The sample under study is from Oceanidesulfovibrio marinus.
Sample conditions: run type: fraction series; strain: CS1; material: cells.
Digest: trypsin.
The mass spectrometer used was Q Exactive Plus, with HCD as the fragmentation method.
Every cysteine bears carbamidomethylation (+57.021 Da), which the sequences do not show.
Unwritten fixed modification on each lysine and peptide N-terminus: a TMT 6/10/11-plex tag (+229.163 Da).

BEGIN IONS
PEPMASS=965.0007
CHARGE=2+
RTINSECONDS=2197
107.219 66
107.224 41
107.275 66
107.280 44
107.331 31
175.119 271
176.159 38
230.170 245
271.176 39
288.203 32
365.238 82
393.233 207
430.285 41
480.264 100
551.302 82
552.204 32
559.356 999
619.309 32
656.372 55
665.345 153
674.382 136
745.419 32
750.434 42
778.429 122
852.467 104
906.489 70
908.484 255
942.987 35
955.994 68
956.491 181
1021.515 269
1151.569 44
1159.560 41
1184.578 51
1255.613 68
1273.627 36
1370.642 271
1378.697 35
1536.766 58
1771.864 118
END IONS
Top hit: YSANIQDYAN[Deamidated]GTLIR
Probability: 0.99
Lower-ranked matches: none close
Modifications: deamidation on N10; Chemical formula: C82[13C]4H134N21[15N]O28; Calculated mass: 1927.9842 Da; Bond coverage: 12 of 14; Order taken from the database: G11-L13
Matched peaks: y5 = 559.36, y1 = 175.12, b10 = 1370.64, b7 = 1021.52, y8 = 908.48, intact tag = 230.17, b1 = 393.23, p-NH3^2 = 956.49, b4 = 665.35, y6 = 674.38, b5 = 778.43, b2 = 480.26, a1 = 365.24, b3 = 551.30, b6 = 906.49, b9 = 1255.61, p-H2O^2 = 955.99, y14 = 1536.77, y6-H2O = 656.37, b8 = 1184.58, y10 = 1151.57, a5 = 750.43, y2-NH3 = 271.18, y12 = 1378.70, y2 = 288.20, y7 = 745.42